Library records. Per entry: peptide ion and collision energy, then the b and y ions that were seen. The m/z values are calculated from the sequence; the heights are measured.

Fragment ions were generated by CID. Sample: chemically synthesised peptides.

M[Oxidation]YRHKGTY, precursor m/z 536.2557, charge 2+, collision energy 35
* 182.081 [15] "y1"
* 283.129 [15] "y2"
* 311.106 [5] "b2"
* 340.150 [13] "y3"
* 366.684 [67] "b5 2+"
* 381.206 [3] "y6 2+"
* 395.195 [16] "b6 2+"
* 445.719 [100] "b7 2+"
* 462.738 [8] "y7 2+"
* 467.207 [26] "b3"
* 468.245 [56] "y4"
* 604.266 [51] "b4"
* 605.304 [21] "y5"
* 732.361 [54] "b5"
* 761.405 [23] "y6"
* 789.382 [21] "b6"
* 890.430 [3] "b7"
* 924.469 [3] "y7"

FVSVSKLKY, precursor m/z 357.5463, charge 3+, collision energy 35
* 182.081 [3] "y1"
* 247.144 [10] "b2"
* 319.697 [1] "y5 2+"
* 369.231 [1] "y6 2+"
* 412.747 [100] "y7 2+"
* 423.260 [1] "y3"
* 462.282 [21] "y8 2+"
* 638.387 [5] "y5"

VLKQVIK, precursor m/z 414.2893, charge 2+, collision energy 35
* 147.113 [9] "y1"
* 213.160 [16] "b2"
* 244.166 [2] "y4 2+"
* 260.197 [6] "y2"
* 284.694 [2] "b5 2+"
* 308.213 [17] "y5 2+"
* 341.255 [6] "b3"
* 359.265 [7] "y3"
* 364.755 [41] "y6 2+"
* 469.313 [12] "b4"
* 487.324 [19] "y4"
* 568.382 [9] "b5"
* 615.419 [100] "y5"
* 681.466 [21] "b6"
* 728.503 [14] "y6"

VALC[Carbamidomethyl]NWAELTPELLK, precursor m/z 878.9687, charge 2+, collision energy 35
* 260.197 [1] "y2"
* 284.197 [1] "b3"
* 373.281 [5] "y3"
* 444.228 [3] "b4"
* 471.779 [1] "y8 2+"
* 502.324 [2] "y4"
* 558.270 [3] "b5"
* 599.376 [100] "y5"
* 600.337 [25] "y10 2+"
* 700.424 [74] "y6"
* 737.374 [14] "y12 2+"
* 744.350 [12] "b6"
* 793.916 [25] "y13 2+"
* 813.508 [34] "y7"
* 815.387 [9] "b7"
* 829.435 [2] "y14 2+"
* 942.551 [46] "y8"
* 944.429 [12] "b8"
* 1013.588 [81] "y9"
* 1057.514 [23] "b9"
* 1158.561 [23] "b10"
* 1199.667 [23] "y10"
* 1313.710 [24] "y11"
* 1384.657 [3] "b12"
* 1473.741 [9] "y12"
* 1497.741 [4] "b13"
* 1586.825 [1] "y13"
* 1610.825 [4] "b14"

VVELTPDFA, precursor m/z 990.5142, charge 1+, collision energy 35
* 328.187 [2] "b3"
* 441.271 [4] "b4"
* 449.203 [74] "y4"
* 542.318 [46] "b5"
* 550.251 [19] "y5"
* 639.371 [4] "b6"
* 663.335 [18] "y6"
* 754.398 [8] "b7"
* 792.377 [16] "y7"
* 891.446 [7] "y8"
* 901.467 [100] "b8"

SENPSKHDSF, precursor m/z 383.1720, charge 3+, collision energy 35
* 166.086 [4] "y1"
* 217.082 [16] "b2"
* 253.118 [2] "y2"
* 322.156 [2] "b6 2+"
* 360.669 [7] "y6 2+"
* 368.145 [6] "y3"
* 409.196 [13] "y7 2+"
* 448.199 [5] "b8 2+"
* 466.217 [100] "y8 2+"
* 491.715 [9] "b9 2+"
* 530.738 [5] "y9 2+"

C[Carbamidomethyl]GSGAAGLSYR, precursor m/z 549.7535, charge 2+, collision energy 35
* 175.119 [6] "y1"
* 218.059 [18] "b2"
* 298.164 [2] "y5 2+"
* 305.091 [23] "b3"
* 338.182 [15] "y2"
* 362.113 [6] "b4"
* 369.201 [3] "y7 2+"
* 397.711 [4] "y8 2+"
* 425.214 [61] "y3"
* 433.150 [29] "b5"
* 441.227 [7] "y9 2+"
* 469.738 [6] "y10 2+"
* 504.187 [38] "b6"
* 538.298 [15] "y4"
* 561.209 [3] "b7"
* 595.320 [97] "y5"
* 666.357 [100] "y6"
* 674.293 [20] "b8"
* 737.394 [26] "y7"
* 761.325 [6] "b9"
* 794.416 [49] "y8"
* 881.448 [33] "y9"
* 924.388 [6] "b10"
* 938.469 [6] "y10"